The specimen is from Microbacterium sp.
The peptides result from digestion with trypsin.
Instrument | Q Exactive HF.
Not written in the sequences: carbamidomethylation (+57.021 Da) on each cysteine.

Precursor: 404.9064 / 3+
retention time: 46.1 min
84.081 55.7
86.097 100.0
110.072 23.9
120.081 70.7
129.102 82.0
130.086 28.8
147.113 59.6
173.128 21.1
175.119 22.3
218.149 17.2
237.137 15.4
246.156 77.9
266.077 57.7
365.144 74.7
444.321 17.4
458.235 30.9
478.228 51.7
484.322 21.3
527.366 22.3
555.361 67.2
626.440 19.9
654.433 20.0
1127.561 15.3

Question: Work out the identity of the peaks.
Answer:
y1 +R: 175.119
y2 +A: 246.156
y4 +PD: 458.235
b4: 484.322
b5 +A: 555.361
b6 +V: 654.433
a5: 527.366
immonium L/I: 86.097

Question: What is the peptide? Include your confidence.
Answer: RLTLAVTPDAR (prob. 0.99)

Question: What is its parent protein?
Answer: ATP-dependent chaperone ClpB (DC432_03450, A0A2T7WW17, Microbacterium testaceum), residues 643 to 653 (not unique: other genes encoding it, 2).

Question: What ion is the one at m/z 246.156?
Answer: Identity of m/z 246.156: y2 - the last 2 residues (AR), charge 1+.

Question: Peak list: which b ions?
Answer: b4, b5 and b6.